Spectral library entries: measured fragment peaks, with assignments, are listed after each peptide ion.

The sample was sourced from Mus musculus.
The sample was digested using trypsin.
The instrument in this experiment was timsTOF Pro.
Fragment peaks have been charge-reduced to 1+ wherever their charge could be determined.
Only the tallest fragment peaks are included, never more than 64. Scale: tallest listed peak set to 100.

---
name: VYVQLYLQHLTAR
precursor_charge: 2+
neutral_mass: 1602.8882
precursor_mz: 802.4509
mz: [235.14, 246.16, 263.14, 325.18, 341.22, 343.19, 347.20, 362.21, 363.14, 379.24, 391.20, 405.21, 421.20, 440.29, 460.29, 462.27, 490.27, 504.28, 575.35, 597.34, 603.35, 708.37, 716.43, 725.40, 740.41, 766.41, 780.43, 786.36, 804.42, 821.47, 838.49, 865.47, 880.50, 1001.55, 1007.55, 1097.61, 1114.64, 1144.61, 1225.67, 1242.69, 1253.63, 1306.72, 1323.74, 1341.76, 1488.80, 1504.82, 1523.77, 1540.76, 1558.75, 1575.76, 1585.87, 1587.77, 1603.74, 1603.89]
rel: [4, 2, 6, 4, 2, 1, 4, 9, 1, 2, 4, 1, 1, 1, 5, 2, 9, 7, 2, 15, 9, 2, 1, 20, 1, 6, 2, 2, 4, 2, 21, 1, 2, 36, 1, 1, 23, 1, 12, 23, 1, 3, 2, 30, 3, 13, 4, 2, 1, 1, 4, 19, 22, 100]
ion: ["a2", "y2", "b2", null, "int(VQL)", null, "y3", "b3", null, null, "int(YVQ)", "int(QLY)", null, null, "y4", "a4", "b4", "int(YVQL)", "a5", "y5", "b5", "y6-NH3", null, "y6", null, "b6", null, null, null, "y7-NH3", "y7", null, null, "y8", "b8", "y9-NH3", "y9", "b9", "y10-NH3", "y10", null, null, "y11-H2O", "y11", null, "y12", null, null, null, null, null, null, null, "p"]
Confidence: near certain

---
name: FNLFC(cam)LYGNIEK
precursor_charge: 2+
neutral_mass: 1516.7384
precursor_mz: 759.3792
mz: [261.16, 262.12, 307.14, 330.18, 342.20, 375.20, 416.19, 421.19, 433.22, 441.27, 444.19, 457.23, 461.21, 477.25, 494.27, 499.25, 522.27, 529.28, 546.30, 557.27, 560.30, 570.33, 574.30, 588.25, 590.33, 610.34, 642.35, 659.38, 670.36, 678.37, 682.30, 687.38, 690.34, 720.44, 723.37, 728.39, 746.41, 750.42, 751.90, 776.43, 815.43, 833.45, 836.45, 868.40, 946.54, 963.47, 965.48, 979.45, 996.48, 1059.62, 1060.57, 1075.56, 1083.58, 1130.66, 1143.55, 1188.62, 1256.63, 1259.66, 1353.72, 1403.73, 1440.66, 1499.74, 1517.75, 1519.82]
rel: [6, 47, 11, 8, 19, 36, 10, 8, 6, 8, 13, 6, 21, 30, 9, 6, 13, 24, 14, 15, 43, 6, 20, 5, 7, 7, 7, 6, 11, 7, 6, 20, 7, 5, 74, 9, 10, 6, 7, 11, 6, 85, 57, 7, 68, 5, 5, 6, 100, 26, 6, 25, 6, 7, 74, 10, 22, 7, 22, 5, 6, 13, 40, 55]
ion: [null, "b2", null, null, null, "b3", null, "int(LFC(cam))", null, null, null, null, null, null, "a4", null, "b4", null, null, null, "y5", null, null, null, null, null, null, null, null, null, "b5", null, null, null, "y6", null, null, null, null, null, null, null, "y7", null, null, null, null, "y8-NH3", "y8", null, null, null, null, null, "y9", null, "y10", null, null, null, null, null, "p", null]
Confidence: near certain

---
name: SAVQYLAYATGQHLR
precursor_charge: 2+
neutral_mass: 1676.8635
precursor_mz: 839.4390
mz: [260.10, 264.13, 313.19, 323.21, 350.19, 386.20, 391.19, 425.27, 432.19, 434.18, 474.74, 475.21, 486.29, 487.20, 498.23, 515.23, 521.27, 523.28, 532.26, 550.26, 553.31, 554.32, 575.32, 598.28, 610.34, 644.33, 645.35, 647.34, 662.35, 671.29, 672.84, 693.35, 701.85, 705.40, 711.38, 722.38, 725.41, 734.39, 761.41, 762.81, 782.42, 795.36, 811.46, 812.47, 831.44, 831.90, 841.44, 842.74, 929.08, 941.53, 945.49, 967.49, 977.52, 990.52, 1004.50, 1016.53, 1026.22, 1038.06, 1039.48, 1040.53, 1042.04, 1129.61, 1292.67, 1678.87]
rel: [12, 13, 12, 9, 14, 15, 12, 10, 10, 11, 15, 13, 11, 8, 12, 11, 16, 16, 9, 9, 9, 13, 12, 15, 27, 21, 11, 15, 13, 9, 16, 14, 19, 9, 77, 17, 13, 10, 11, 10, 100, 16, 15, 14, 20, 20, 21, 10, 18, 9, 78, 9, 14, 10, 17, 95, 15, 9, 13, 13, 11, 70, 27, 95]
ion: [null, null, null, null, null, "b4", "int(VQY)", "y3", null, null, null, null, null, null, null, null, null, null, null, null, "y4", null, null, null, "y5", "b6-H2O", null, null, "b6", null, null, null, "y12-H2O²⁺", null, "y6", null, null, null, null, null, "y7", null, null, null, null, null, null, null, null, null, "y8", "b9", null, null, null, "y9", null, null, null, null, null, "y10", "y11", null]
Confidence: near certain

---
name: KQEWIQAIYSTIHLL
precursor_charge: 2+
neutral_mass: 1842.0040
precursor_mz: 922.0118
mz: [256.13, 360.19, 379.19, 382.24, 443.23, 525.26, 556.32, 569.36, 623.31, 646.82, 655.85, 683.41, 685.36, 687.38, 703.38, 813.43, 814.42, 817.45, 828.56, 842.31, 846.47, 884.46, 885.46, 898.75, 899.49, 907.76, 936.23, 970.53, 987.99, 997.55, 1030.59, 1312.65, 1353.71, 1424.71, 1479.88, 1483.83, 1537.80, 1598.83, 1630.86, 1683.91, 1711.91, 1759.89, 1824.98, 1843.01]
rel: [1, 3, 1, 3, 1, 1, 2, 1, 1, 1, 1, 2, 4, 1, 2, 2, 1, 1, 1, 1, 5, 1, 2, 1, 1, 1, 1, 1, 1, 2, 2, 1, 1, 1, 1, 4, 2, 8, 5, 1, 7, 2, 5, 100]
ion: [null, null, null, "y3", null, null, null, null, null, null, null, "y6", "b5", null, null, "b6", null, null, null, null, "y7", "b7", null, null, null, null, null, null, null, "b8", "y9", null, null, null, null, null, null, "b13", null, "a14", "b14", null, null, "p"]
Confidence: near certain